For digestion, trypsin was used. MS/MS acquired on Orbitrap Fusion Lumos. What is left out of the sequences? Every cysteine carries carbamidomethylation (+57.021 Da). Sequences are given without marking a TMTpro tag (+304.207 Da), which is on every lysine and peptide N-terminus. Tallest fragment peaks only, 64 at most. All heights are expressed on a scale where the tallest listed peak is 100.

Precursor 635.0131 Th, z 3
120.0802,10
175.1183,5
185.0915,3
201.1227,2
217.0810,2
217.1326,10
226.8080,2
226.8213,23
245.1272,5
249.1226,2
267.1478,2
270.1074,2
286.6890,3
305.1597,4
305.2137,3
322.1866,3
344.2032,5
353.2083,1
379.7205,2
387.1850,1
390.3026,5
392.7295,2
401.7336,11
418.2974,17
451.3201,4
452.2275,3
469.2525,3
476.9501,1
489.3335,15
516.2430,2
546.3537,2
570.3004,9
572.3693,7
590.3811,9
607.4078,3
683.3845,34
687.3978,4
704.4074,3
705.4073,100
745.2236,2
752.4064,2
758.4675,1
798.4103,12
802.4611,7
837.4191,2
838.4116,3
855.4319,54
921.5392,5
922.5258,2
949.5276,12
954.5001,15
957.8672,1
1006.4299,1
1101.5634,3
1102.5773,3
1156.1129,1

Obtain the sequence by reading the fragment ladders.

The precursor at m/z 635.0131 with charge 3+ has a neutral mass of 1902.017 Da.

y ions, from the C-terminus, starting at water plus a proton (19.018):
y1 175.1183: +156.1005 = R
y2 322.1866: +147.0683 = F
y3 469.2525: +147.0659 = F
y4 570.3004: +101.0479 = T
y5 683.3845: +113.0841 = L/I
y6 798.4103: +115.0258 = a gap consistent with D
y7 855.4319: +57.0216 = G
y8 954.5001: +99.0682 = V
y9 1101.5634: +147.0633 = F
From the last y ion up to MH+: 801.46 = a gap, not read here

We read the b series from the N-terminus, starting from a proton (1.007):
b1 418.2974: +417.2901 = L/I with the terminal +304.21
b2 489.3335: +71.0361 = A
b3 590.3811: +101.0476 = T
b4 705.4073: +115.0262 = D
b5 802.4611: +97.0538 = P
b6 949.5276: +147.0665 = F

From these steps alone: LATDPFVG[115.0258 Da]LTFFR. Any L could be I.

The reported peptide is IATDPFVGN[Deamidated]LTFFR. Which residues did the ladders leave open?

- N[Deamidated]: calculated 115.027, observed 115.0258
Whole peptide: calculated 1902.021 Da, measured 1902.017.

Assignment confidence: near certain
Matched peaks: {"120.0802": "F immonium", "175.1183": "y1", "217.0810": "internal TD", "217.1326": "internal PF-CO", "245.1272": "internal PF", "249.1226": "internal TF", "305.1597": "y2-NH3", "305.2137": "cleaved tag", "322.1866": "y2", "387.1850": "internal GN[Deamidated]LT", "390.3026": "a1", "418.2974": "b1", "452.2275": "y3-NH3", "469.2525": "y3", "489.3335": "b2", "516.2430": "internal PFVGN[Deamidated]", "570.3004": "y4", "572.3693": "b3-H2O", "590.3811": "b3", "683.3845": "y5", "687.3978": "b4-H2O", "705.4073": "b4", "798.4103": "y6", "802.4611": "b5", "837.4191": "y7-H2O", "838.4116": "y7-NH3", "855.4319": "y7", "949.5276": "b6", "954.5001": "y8", "1101.5634": "y9"}